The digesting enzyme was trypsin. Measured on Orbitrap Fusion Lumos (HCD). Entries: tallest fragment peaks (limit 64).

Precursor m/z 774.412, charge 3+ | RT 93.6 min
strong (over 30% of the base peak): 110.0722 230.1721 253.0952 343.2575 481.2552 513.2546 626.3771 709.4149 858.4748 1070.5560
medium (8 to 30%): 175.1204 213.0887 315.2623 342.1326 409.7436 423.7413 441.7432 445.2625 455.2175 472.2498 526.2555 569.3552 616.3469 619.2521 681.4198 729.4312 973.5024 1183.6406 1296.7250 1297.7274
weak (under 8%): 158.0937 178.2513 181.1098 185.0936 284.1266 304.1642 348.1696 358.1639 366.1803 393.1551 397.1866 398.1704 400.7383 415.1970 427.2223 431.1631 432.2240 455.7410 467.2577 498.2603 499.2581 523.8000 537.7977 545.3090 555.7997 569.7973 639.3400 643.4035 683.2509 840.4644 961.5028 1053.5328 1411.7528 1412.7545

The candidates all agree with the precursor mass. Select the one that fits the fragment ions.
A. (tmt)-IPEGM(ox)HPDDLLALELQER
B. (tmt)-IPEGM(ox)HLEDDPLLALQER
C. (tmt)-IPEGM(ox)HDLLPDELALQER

Option C. Compare the matched b and y ions: 10 for A, 11 for B and 18 for C.

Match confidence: 0.99
Assigned peaks:
- 175.1204: y1
- 304.1642: y2
- 432.2240: y3
- 545.3090: y4
- 616.3469: y5
- 729.4312: y6
- 858.4748: y7
- 973.5024: y8
- 1070.5560: y9
- 1183.6406: y10
- 1296.7250: y11
- 1411.7528: y12
- 343.2575: b1
- 569.3552: b3
- 626.3771: b4
- 455.7410: b6^2+
- 513.2546: b7^2+
- 569.7973: b8^2+
- 158.0937: y1-NH3
- 415.1970: y3-NH3
- 840.4644: y7-H2O
- 1053.5328: y9-NH3
- 709.4149: b5-CH4SO
- 961.5028: b7-CH4SO
- 315.2623: a1
- 185.0936: internal-PD-CO
- 213.0887: internal-PD
- 253.0952: internal-HD
- 284.1266: internal-PEG
- 342.1326: internal-PDE
- 358.1639: internal-DEL
- 366.1803: internal-HDL
- 431.1631: internal-PEGM(ox)
- 455.2175: internal-LPDE
- 526.2555: internal-PDELA
- 639.3400: internal-PDELAL
- 683.2509: internal-PEGM(ox)HD
- 110.0722: Imm-H
- 230.1721: whole tag
- 1297.7274: y11 13C
- 1412.7545: y12 13C